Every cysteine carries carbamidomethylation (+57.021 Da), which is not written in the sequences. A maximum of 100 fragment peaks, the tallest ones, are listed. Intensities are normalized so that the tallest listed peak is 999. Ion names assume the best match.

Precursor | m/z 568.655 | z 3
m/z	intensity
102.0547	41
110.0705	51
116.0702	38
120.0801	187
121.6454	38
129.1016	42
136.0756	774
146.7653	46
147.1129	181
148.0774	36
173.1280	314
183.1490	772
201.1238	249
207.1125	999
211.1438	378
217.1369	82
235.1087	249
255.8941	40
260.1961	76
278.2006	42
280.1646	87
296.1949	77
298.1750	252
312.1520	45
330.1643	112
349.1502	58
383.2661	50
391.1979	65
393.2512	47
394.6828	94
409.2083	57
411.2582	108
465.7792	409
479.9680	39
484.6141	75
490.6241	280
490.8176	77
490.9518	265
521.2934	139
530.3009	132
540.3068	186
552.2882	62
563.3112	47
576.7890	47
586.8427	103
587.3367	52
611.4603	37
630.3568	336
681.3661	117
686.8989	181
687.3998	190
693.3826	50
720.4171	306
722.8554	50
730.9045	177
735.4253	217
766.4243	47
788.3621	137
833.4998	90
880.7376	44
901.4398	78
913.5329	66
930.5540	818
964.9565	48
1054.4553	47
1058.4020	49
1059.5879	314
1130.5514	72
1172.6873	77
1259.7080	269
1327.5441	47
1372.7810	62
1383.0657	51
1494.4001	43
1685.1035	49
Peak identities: 147.1129 is y1 +K, 720.4171 is y6, 833.4998 is y7 +I, 930.5540 is y8 +P, 465.7792 is y8++, 1059.5879 is y9 +E, 530.3009 is y9++, 1172.6873 is y10 +I, 586.8427 is y10++, 1259.7080 is y11 +S, 630.3568 is y11++, 1372.7810 is y12 +L, 686.8989 is y12++, 735.4253 is y13++ +P, 490.6241 is y13+++, 235.1087 is b2 +AY, 129.1016 is y1-H2O, 391.1979 is y3-NH3, 913.5329 is y8-NH3, 521.2934 is y9-H2O++, 207.1125 is a2, 173.1280 is int(LS-CO), 183.1490 is int(PL-CO), 201.1238 is int(LS), 211.1438 is int(PL), 280.1646 is int(PLS-H2O), 298.1750 is int(PLS), 330.1643 is int(SIE), 411.2582 is int(PLSI), 102.0547 is E immonium, 120.0801 is F immonium, 136.0756 is Y immonium, 687.3998 is y12++ M+1
Assignment: AYPLSIEPIGVRFNK
Posterior probability: 0.99
PTMs: none
Formula: C80H126N20O21
Taxon: Homo sapiens
Residues the ladder does not order: A1-Y2, G10-N14

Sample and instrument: The biological source of the sample is Homo sapiens. Fragmented using HCD.